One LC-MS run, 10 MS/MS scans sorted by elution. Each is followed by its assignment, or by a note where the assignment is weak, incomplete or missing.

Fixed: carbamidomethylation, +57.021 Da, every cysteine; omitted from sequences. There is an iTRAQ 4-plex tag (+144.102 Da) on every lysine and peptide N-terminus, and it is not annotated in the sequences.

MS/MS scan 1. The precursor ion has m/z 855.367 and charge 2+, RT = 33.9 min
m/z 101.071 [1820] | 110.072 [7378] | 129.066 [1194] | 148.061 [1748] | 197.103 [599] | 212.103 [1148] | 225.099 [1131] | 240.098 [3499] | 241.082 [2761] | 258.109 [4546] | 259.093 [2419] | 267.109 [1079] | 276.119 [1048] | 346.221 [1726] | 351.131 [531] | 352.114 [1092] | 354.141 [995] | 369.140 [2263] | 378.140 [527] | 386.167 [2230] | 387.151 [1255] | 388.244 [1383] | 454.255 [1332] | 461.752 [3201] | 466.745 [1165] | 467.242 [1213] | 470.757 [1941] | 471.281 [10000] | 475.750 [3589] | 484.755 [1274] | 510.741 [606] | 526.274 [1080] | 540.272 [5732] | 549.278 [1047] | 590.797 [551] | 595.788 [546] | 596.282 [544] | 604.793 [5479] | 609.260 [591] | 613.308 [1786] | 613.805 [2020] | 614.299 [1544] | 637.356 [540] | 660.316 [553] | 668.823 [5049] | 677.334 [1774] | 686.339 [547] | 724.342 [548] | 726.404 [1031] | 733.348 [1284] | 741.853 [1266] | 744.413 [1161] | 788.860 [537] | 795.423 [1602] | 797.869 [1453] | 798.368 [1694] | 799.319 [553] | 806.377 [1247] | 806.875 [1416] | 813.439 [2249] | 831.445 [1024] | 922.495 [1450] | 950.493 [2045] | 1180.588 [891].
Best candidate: SRTPSAS(+79.97)HEEQQE (leaning, 65%); SRT(+79.97)PSASHEEQQE (doubtful, 25%)
Positional isomers that this scan does not fully resolve.
Neutral mass: 1708.719 Da
What each peak is, assuming the first: 471.281 [b_3-H2O], 110.072 [imm. H], 540.272 [b_9-H3PO4^2+], 604.793 [b_10-H3PO4^2+], 668.823 [b_11-H3PO4^2+], 258.109 [y_2-H2O], 475.750 [b_8-H3PO4^2+], 259.093 [y_2-NH3], 813.439 [b_7-H3PO4], 386.167 [y_3-H2O], 950.493 [b_8-H3PO4], 101.071 [imm. Q], 148.061 [y_1], 806.875 [parent-H3PO4^2+ isotope], 388.244 [b_2], 387.151 [y_3-NH3], 806.377 [parent-H3PO4^2+], 744.413 [b_6], 267.109 [HE internal], 276.119 [y_2], 726.404 [b_6-H2O], 799.319 [y_6]

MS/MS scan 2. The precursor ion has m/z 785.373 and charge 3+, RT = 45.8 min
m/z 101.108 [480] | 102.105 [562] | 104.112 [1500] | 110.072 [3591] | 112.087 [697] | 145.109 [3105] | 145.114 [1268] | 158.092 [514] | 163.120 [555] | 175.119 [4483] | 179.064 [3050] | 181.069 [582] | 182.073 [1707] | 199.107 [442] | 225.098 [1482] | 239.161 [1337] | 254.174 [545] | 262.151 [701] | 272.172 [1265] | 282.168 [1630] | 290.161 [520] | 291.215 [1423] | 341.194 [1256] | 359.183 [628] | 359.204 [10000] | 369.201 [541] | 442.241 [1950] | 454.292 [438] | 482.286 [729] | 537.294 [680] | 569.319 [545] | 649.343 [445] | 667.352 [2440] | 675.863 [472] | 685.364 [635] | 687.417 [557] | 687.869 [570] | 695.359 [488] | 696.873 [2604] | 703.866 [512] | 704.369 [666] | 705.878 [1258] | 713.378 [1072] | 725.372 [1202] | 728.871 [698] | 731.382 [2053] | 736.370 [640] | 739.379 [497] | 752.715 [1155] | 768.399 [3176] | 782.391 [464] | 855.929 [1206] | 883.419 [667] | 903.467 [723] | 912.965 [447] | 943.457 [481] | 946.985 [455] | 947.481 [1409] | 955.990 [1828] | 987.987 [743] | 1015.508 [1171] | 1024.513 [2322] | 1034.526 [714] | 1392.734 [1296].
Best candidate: HSLSGSSPGM(+15.99)KDTPQT(+79.97)PSR (fairly confident, 95%)
Cleavages seen: 8 of 18
Neutral mass: 2353.097 Da
Order not fixed by the main ion series: G5-S6, S7-T16
What each peak is: 359.204 [y_3], 175.119 [y_1], 110.072 [imm. H], 768.399 [y_7-H3PO4], 145.109 [cleaved tag], 667.352 [y_6-H3PO4], 442.241 [y_4-H3PO4], 282.168 [b_1], 341.194 [y_3-H2O], 752.715 [parent-H3PO4^3+], 713.378 [b_6], 987.987 [y_18-H3PO4^2+], 482.286 [b_3], 262.151 [y_2], 728.871 [y_12-H3PO4^2+], 112.087 [imm. R-NH3], 883.419 [y_8-H3PO4], 736.370 [b_12-NH3^2+], 254.174 [a_1], 569.319 [b_4], 369.201 [b_2], 158.092 [y_1-NH3], 695.359 [b_6-H2O], 782.391 [b_7-H2O], 199.107 [TP internal], 454.292 [a_3]

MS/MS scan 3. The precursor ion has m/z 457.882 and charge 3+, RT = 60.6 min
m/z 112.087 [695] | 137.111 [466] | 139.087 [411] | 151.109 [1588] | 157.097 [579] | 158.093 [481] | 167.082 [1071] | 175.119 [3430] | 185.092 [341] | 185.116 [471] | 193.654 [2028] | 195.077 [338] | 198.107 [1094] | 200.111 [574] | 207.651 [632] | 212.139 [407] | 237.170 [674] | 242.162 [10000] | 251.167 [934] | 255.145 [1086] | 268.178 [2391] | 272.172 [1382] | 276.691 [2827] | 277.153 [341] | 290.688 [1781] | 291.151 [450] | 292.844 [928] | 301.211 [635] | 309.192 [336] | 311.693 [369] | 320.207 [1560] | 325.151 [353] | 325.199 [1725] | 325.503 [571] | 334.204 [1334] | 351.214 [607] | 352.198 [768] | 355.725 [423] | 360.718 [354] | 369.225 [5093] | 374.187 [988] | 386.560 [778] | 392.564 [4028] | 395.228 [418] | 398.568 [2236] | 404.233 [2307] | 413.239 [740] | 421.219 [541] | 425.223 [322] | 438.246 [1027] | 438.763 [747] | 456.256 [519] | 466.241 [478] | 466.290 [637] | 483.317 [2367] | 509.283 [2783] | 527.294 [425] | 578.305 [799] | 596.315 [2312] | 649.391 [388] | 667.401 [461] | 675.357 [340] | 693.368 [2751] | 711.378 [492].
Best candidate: RLS(+79.97)PS(+79.97)ASPPR (leaning, 75%); RLS(+79.97)PSAS(+79.97)PPR (doubtful, 20%)
Positional isomers that this scan does not fully resolve.
Neutral mass: 1370.624 Da
What each peak is, assuming the first: 242.162 [b_3-H3PO4^2+], 369.225 [y_3], 175.119 [y_1], 509.283 [y_5-H2O], 693.368 [y_7-H3PO4], 483.317 [b_3-H3PO4], 596.315 [y_6-H3PO4], 290.688 [b_4-H3PO4^2+], 151.109 [b_1^2+], 272.172 [y_2], 255.145 [y_2-NH3], 167.082 [SP-H2O internal], 438.246 [y_4-H2O], 374.187 [b_5-H3PO4^2+], 352.198 [y_3-NH3], 112.087 [imm. R-NH3], 301.211 [b_1], 207.651 [b_2^2+], 351.214 [y_3-H2O], 157.097 [SP-CO internal], 456.256 [y_4], 158.093 [y_1-NH3], 185.116 [y_3^2+], 291.151 [b_3^2+], 527.294 [y_5], 185.092 [SP internal], 425.223 [parent-H3PO4^3+]

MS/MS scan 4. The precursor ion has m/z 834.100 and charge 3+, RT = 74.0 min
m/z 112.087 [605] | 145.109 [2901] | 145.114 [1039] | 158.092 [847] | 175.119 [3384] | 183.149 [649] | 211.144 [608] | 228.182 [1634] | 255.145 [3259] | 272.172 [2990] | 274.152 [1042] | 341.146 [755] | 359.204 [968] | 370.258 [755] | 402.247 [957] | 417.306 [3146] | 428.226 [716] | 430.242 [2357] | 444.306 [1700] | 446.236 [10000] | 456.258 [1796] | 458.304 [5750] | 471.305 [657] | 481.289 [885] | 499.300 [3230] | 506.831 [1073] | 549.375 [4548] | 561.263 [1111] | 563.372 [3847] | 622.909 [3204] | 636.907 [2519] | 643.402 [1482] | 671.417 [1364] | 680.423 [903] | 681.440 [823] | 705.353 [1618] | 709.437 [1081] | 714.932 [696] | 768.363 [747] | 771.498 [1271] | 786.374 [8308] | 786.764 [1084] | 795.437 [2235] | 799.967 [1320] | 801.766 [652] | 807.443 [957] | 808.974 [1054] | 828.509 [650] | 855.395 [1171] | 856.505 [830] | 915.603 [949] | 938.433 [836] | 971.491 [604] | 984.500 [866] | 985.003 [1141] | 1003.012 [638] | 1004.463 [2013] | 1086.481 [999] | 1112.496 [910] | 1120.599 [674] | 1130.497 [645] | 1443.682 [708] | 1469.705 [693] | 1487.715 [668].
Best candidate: KPEKPLFSSTS(+79.97)PQDSSPR (fairly confident, 85%); KPEKPLFSS(+79.97)TSPQDSSPR (doubtful, 10%); KPEKPLFS(+79.97)STSPQDSSPR (doubtful, 5%)
Positional isomers that this scan does not fully resolve.
Cleavages seen: 13 of 17
Neutral mass: 2499.278 Da
Order not fixed by the main ion series: P2-E3, S9-S11, P12-Q13
What each peak is, assuming the first: 446.236 [y_4], 786.374 [y_7], 458.304 [b_4^2+], 563.372 [b_6^2+], 175.119 [y_1], 255.145 [y_2-NH3], 499.300 [PEK internal], 417.306 [b_1], 272.172 [y_2], 145.109 [cleaved tag], 636.907 [b_7^2+], 643.402 [b_3], 671.417 [b_8-H2O^2+], 855.395 [y_8-H3PO4], 561.263 [y_5], 709.437 [PEKPL internal], 506.831 [b_5^2+], 808.974 [b_11-H3PO4^2+], 359.204 [y_3], 402.247 [EK internal], 915.603 [b_4], 680.423 [b_8^2+], 481.289 [PEK-H2O internal], 158.092 [y_1-NH3], 856.505 [PEKPLF internal], 370.258 [KP internal], 341.146 [PQD internal], 768.363 [y_7-H2O], 428.226 [y_4-H2O], 714.932 [b_9-H2O^2+], 1487.715 [y_14-H3PO4], 183.149 [PL-CO internal], 1130.497 [y_11-H3PO4], 211.144 [PL internal], 112.087 [imm. R-NH3]

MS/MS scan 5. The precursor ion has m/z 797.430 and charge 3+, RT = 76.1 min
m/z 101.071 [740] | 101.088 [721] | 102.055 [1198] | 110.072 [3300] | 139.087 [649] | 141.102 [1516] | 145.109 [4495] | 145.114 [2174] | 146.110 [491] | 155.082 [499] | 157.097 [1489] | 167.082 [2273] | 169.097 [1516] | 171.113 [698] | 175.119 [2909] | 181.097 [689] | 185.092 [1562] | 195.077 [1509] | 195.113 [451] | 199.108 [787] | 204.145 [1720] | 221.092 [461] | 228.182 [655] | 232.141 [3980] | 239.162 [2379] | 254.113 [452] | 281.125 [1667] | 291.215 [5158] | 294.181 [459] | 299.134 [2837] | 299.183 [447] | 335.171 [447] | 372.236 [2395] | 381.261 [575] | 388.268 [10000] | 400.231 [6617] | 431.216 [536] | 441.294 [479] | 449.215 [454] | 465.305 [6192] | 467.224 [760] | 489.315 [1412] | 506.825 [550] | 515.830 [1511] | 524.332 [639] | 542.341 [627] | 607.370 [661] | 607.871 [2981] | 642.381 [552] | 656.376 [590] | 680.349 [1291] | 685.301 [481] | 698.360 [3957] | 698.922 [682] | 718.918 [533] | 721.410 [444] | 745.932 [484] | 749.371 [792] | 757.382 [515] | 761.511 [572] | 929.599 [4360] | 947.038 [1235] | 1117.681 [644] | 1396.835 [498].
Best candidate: SPAPSNPTLS(+79.97)PSTPAKTPK (confident, 98%)
Cleavages seen: 11 of 18
Neutral mass: 2389.268 Da
Order not fixed by the main ion series: P2-A3, P4-N6, P7-S10, P14-A15
What each peak is: 388.268 [y_2], 400.231 [b_3], 465.305 [y_6^2+], 291.215 [y_1], 145.109 [cleaved tag], 929.599 [y_6], 232.141 [b_1], 698.360 [b_6], 607.871 [y_9^2+], 299.134 [PSN internal], 372.236 [a_3], 167.082 [PS-H2O internal], 204.145 [a_1], 281.125 [PSN-H2O internal], 185.092 [PS internal], 141.102 [PA-CO internal], 169.097 [PA internal], 515.830 [y_7^2+], 157.097 [PS-CO internal], 489.315 [y_3], 680.349 [b_6-H2O], 947.038 [y_16-H3PO4^2+], 199.108 [PT internal], 467.224 [PAPSN internal], 171.113 [PT-CO internal], 181.097 [PT-H2O internal], 698.922 [y_11-H3PO4^2+], 1117.681 [y_8], 542.341 [TPAK internal], 381.261 [y_4^2+], 761.511 [y_4], 642.381 [y_10-H3PO4^2+], 506.825 [y_7-H2O^2+], 1396.835 [y_11-H3PO4], 146.110 [y_1^2+], 441.294 [PAK internal]

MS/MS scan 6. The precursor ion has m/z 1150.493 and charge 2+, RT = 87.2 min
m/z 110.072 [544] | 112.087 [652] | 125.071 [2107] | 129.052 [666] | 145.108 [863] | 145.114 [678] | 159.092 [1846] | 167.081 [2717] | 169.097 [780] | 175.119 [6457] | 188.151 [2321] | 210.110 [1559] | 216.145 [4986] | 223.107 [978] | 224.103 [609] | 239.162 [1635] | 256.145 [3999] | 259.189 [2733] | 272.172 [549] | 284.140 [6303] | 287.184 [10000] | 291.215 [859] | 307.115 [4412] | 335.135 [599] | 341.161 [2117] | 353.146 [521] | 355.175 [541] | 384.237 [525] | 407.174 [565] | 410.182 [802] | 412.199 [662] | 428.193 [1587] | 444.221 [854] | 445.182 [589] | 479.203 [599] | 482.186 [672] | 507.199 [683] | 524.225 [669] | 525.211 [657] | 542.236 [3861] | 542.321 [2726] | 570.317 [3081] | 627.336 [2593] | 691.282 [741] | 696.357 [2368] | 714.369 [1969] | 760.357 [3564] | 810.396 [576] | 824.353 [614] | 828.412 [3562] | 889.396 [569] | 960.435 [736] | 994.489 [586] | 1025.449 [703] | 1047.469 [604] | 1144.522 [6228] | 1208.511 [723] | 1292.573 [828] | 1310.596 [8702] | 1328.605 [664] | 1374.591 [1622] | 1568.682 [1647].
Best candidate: AAPWGSNPS(+79.97)PSAESTQAM(+15.99)DR (fairly confident, 95%)
Cleavages seen: 10 of 19
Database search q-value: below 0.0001
Neutral mass: 2298.971 Da
Order not fixed by the main ion series: P8-S9, P10-E13, S14-D19
What each peak is: 287.184 [b_2], 175.119 [y_1], 1144.522 [y_11-CH4SO], 216.145 [b_1], 542.236 [PWGSN internal], 760.357 [y_7-CH4SO], 828.412 [b_7], 570.317 [b_4], 259.189 [a_2], 542.321 [a_4], 627.336 [b_5], 696.357 [b_6-H2O], 188.151 [a_1], 341.161 [PWG internal], 714.369 [b_6], 159.092 [imm. W], 1374.591 [y_13-H3PO4], 428.193 [PWGS internal], 145.108 [cleaved tag], 444.221 [y_4-CH4SO], 960.435 [y_9-CH4SO], 1208.511 [y_11], 412.199 [APWG internal], 112.087 [imm. R-NH3], 824.353 [y_7], 1047.469 [y_10-CH4SO], 445.182 [WGSN internal], 994.489 [b_9-H3PO4], 810.396 [b_7-H2O], 889.396 [y_8-CH4SO], 355.175 [APW internal], 384.237 [b_3]

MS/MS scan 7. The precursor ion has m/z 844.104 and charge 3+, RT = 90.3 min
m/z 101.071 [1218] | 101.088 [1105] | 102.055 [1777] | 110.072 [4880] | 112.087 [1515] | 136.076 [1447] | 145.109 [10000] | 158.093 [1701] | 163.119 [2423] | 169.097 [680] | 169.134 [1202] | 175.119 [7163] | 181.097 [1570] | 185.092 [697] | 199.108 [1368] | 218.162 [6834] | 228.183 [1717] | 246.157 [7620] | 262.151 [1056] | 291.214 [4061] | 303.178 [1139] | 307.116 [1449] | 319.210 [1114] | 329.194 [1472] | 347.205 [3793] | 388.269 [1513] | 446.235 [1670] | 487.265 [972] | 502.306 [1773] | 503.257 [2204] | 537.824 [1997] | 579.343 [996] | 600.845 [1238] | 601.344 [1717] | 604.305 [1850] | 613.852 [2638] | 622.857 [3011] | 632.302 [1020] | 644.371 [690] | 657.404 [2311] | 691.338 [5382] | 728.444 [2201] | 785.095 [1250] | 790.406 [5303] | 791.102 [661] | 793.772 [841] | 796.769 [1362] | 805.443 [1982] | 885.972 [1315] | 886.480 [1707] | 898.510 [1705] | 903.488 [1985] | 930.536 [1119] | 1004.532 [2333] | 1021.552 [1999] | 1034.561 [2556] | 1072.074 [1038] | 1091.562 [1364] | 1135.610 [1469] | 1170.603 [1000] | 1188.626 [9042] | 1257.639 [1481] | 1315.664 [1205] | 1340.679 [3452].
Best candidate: TTPTVSKATS(+79.97)PSTLVSTGPSSR (leaning, 65%); TTPTVSKAT(+79.97)SPSTLVSTGPSSR (doubtful, 30%)
Positional isomers that this scan does not fully resolve.
Neutral mass: 2529.290 Da
What each peak is, assuming the first: 145.109 [cleaved tag], 1188.626 [y_12], 246.157 [b_1], 175.119 [y_1], 218.162 [a_1], 691.338 [y_7], 790.406 [y_8], 347.205 [b_2], 622.857 [b_10-H3PO4^2+], 1004.532 [y_10], 657.404 [PTVSK internal], 503.257 [y_5], 728.444 [PTVSKA internal], 537.824 [b_8^2+], 903.488 [y_9], 604.305 [y_6], 502.306 [b_7^2+], 158.093 [y_1-NH3], 446.235 [y_4], 181.097 [TP-H2O internal], 112.087 [imm. R-NH3], 1257.639 [y_13-H3PO4], 329.194 [b_2-H2O], 199.108 [TP internal], 1091.562 [y_11], 319.210 [a_2], 262.151 [y_2], 1170.603 [y_12-H2O], 579.343 [b_9-H2O^2+], 185.092 [PS internal], 644.371 [b_5]

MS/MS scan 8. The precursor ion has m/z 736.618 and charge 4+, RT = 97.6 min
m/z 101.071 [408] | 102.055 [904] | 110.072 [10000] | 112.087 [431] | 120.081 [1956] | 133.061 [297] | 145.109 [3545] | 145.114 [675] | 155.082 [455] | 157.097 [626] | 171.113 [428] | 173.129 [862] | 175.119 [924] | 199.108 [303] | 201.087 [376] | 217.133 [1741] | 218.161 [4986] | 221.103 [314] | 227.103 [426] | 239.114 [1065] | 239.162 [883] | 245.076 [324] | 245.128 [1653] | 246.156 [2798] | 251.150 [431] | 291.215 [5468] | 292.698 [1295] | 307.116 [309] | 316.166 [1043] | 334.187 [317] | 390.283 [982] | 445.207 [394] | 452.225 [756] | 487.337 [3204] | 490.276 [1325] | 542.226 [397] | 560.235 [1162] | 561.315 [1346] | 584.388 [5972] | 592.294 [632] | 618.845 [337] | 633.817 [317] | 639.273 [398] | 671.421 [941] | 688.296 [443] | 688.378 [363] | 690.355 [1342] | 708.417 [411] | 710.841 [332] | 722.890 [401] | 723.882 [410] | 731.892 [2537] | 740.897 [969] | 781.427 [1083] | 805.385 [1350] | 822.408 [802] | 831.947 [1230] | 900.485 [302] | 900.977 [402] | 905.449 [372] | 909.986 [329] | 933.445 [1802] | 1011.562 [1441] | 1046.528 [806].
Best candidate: TPFAEDQLHTVPERS(+79.97)PENSPPVK (fairly confident, 95%)
Cleavages seen: 14 of 22
Neutral mass: 2942.443 Da
Order not fixed by the main ion series: P2-F3, T10-S15, P16-N18
What each peak is: 110.072 [imm. H], 584.388 [y_4], 291.215 [y_1], 218.161 [a_1], 145.109 [cleaved tag], 487.337 [y_3], 246.156 [b_1], 731.892 [y_12-H3PO4^2+], 120.081 [imm. F], 933.445 [b_7], 217.133 [PF-CO internal], 245.128 [PF internal], 1011.562 [y_8], 805.385 [b_6], 561.315 [b_4], 690.355 [b_5], 490.276 [b_3], 292.698 [y_4^2+], 831.947 [y_14-H3PO4^2+], 560.235 [PFAED internal], 781.427 [y_13-H3PO4^2+], 239.114 [HT internal], 316.166 [PFA internal], 390.283 [y_2], 671.421 [y_5], 102.055 [imm. E], 1046.528 [b_8], 592.294 [b_9^2+], 688.296 [PFAEDQ internal], 112.087 [imm. R-NH3], 251.150 [LH internal], 227.103 [PE internal], 101.071 [imm. Q], 445.207 [PFAE internal], 201.087 [AE internal], 905.449 [a_7], 618.845 [y_10-H3PO4^2+], 245.076 [ED internal], 633.817 [b_10-H2O^2+], 221.103 [HT-H2O internal], 199.108 [PE-CO internal], 900.485 [y_15-H3PO4^2+]

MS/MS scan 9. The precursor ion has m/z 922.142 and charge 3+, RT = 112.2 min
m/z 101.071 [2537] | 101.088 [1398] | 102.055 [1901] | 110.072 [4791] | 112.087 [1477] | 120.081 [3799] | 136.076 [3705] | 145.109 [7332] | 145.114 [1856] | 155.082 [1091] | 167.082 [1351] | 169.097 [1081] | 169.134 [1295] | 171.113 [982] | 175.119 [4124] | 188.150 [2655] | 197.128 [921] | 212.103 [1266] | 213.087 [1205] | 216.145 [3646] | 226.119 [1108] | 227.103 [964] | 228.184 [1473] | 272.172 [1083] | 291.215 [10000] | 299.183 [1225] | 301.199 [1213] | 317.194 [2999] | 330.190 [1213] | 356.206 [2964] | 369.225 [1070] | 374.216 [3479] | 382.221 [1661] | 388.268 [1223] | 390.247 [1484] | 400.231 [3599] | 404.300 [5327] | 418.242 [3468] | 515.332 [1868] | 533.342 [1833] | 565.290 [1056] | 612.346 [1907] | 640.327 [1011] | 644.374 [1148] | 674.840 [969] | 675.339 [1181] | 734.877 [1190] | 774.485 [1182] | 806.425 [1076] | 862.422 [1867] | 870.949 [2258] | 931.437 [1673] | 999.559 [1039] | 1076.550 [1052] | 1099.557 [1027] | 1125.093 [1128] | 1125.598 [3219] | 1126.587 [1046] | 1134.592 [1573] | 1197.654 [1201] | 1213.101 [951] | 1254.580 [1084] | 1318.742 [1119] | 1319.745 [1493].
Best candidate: ATTPPNQGRPDS(+79.97)PVYANLQELK (fairly confident, 90%)
Cleavages seen: 10 of 21
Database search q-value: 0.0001
Neutral mass: 2763.404 Da
Order not fixed by the main ion series: N6-D11, P13-N17, L18-Q19
What each peak is: 291.215 [y_1], 145.109 [cleaved tag], 404.300 [y_2], 136.076 [imm. Y], 216.145 [b_1], 400.231 [b_3-H2O], 418.242 [b_3], 317.194 [b_2], 188.150 [a_1], 101.071 [imm. Q], 612.346 [b_5], 102.055 [imm. E], 515.332 [y_3-H2O], 533.342 [y_3], 1319.745 [y_10 isotope], 390.247 [a_3], 112.087 [imm. R-NH3], 169.134 [PV-CO internal], 212.103 [PN internal], 299.183 [b_2-H2O], 213.087 [PD internal], 774.485 [y_5], 675.339 [b_12-H3PO4^2+ isotope], 644.374 [y_4-NH3], 1125.093 [y_19-H3PO4^2+], 1318.742 [y_10], 640.327 [b_11^2+], 674.840 [b_12-H3PO4^2+], 197.128 [PV internal]

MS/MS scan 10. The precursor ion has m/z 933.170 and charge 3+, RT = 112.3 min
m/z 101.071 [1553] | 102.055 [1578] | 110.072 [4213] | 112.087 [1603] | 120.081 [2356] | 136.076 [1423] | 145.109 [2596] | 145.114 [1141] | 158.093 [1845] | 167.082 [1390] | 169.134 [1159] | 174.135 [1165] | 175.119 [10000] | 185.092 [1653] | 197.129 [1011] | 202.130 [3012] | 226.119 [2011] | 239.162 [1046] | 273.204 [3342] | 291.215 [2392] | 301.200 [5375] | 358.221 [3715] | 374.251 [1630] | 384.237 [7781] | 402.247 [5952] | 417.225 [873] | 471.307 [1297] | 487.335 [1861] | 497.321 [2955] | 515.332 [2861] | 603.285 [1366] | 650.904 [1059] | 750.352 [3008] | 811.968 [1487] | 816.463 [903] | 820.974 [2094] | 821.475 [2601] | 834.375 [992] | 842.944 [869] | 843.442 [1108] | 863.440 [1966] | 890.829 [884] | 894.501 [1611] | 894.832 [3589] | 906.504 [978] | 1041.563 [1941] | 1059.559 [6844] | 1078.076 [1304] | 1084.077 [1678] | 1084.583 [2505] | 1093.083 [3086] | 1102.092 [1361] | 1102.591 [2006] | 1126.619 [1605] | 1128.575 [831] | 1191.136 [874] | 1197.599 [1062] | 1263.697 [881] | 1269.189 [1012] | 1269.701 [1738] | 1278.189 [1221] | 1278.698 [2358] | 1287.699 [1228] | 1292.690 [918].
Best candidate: GVTIPYRPKPSSS(+79.97)PVIFAGGQDR (fairly confident, 85%); anything else (doubtful, 15%)
Cleavages seen: 10 of 22
Neutral mass: 2796.488 Da
Order not fixed by the main ion series: P5-K9, P10-S13, P14-V15, A18-D22
What each peak is: 175.119 [y_1], 384.237 [b_3-H2O], 1059.559 [y_10], 402.247 [b_3], 301.200 [b_2], 273.204 [a_2], 1093.083 [y_19-H3PO4^2+], 202.130 [b_1], 750.352 [y_7], 497.321 [b_4-H2O], 515.332 [b_4], 821.475 [b_13-H3PO4^2+ isotope], 145.109 [cleaved tag], 120.081 [imm. F], 820.974 [b_13-H3PO4^2+], 863.440 [y_8], 487.335 [a_4], 158.093 [y_1-NH3], 185.092 [PS internal], 374.251 [a_3], 112.087 [imm. R-NH3], 101.071 [imm. Q], 136.076 [imm. Y], 167.082 [PS-H2O internal], 603.285 [y_6], 174.135 [a_1], 169.134 [PV-CO internal], 650.904 [b_9^2+], 197.129 [PV internal], 417.225 [PYR internal], 1128.575 [y_11-H3PO4]

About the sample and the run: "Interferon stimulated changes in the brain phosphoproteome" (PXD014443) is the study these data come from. The specimen is from Mus musculus. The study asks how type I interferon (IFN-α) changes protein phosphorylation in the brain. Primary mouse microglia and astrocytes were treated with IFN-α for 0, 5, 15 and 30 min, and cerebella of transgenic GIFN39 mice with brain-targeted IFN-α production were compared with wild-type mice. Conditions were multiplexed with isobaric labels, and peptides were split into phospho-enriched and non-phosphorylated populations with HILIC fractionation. Experimental condition: material: primary astrocytes; extract: singly phosphorylated peptides; fraction: 2. Protease used: trypsin. Mass spectrometer used: Q Exactive.